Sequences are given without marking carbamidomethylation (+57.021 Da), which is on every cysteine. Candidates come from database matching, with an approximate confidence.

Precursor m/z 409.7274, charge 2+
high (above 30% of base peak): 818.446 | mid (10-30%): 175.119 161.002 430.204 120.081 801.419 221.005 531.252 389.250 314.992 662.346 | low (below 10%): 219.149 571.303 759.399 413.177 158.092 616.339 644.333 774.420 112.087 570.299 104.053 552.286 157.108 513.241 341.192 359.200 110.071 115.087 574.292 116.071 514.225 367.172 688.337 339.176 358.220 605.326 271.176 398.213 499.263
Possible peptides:
* RGTDTLR (almost certain)
Modifications: none
Formula: C32H59N13O12
Theoretical neutral mass: 817.4406 Da
Error: -0.4 ppm
Explained intensity: 58%
Cleavages seen: 5 of 6
Protein: Cathepsin G (CTSG, P08311)
Protein positions: 154-160
Protein's organism: Homo sapiens
Order not shown by the fragments: T3-D4
Labelled peaks:
112.087: Imm-R-NH3
157.108: y1-H2O
158.092: y1-NH3
175.119: y1
271.176: y2-NH3
389.250: y3
413.177: b4-NH3
430.204: b4
513.241: b5-H2O
514.225: b5-NH3
531.252: b5
605.326: y5
616.339: a6
644.333: b6
662.346: y6
818.446: precursor

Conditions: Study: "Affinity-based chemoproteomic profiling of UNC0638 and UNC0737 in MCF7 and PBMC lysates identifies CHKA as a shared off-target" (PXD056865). Sample origin: Homo sapiens. The sample: strain: peripheral blood mononuclear cells; material: whole cell lysate; extract: affinity pull-down on immobilised UNC0965 (biotinylated UNC0638). Protease used: trypsin. Spectrometer: Q Exactive. These are deconvoluted peaks, so an ion of higher charge, the precursor included, can appear at its 1+ m/z.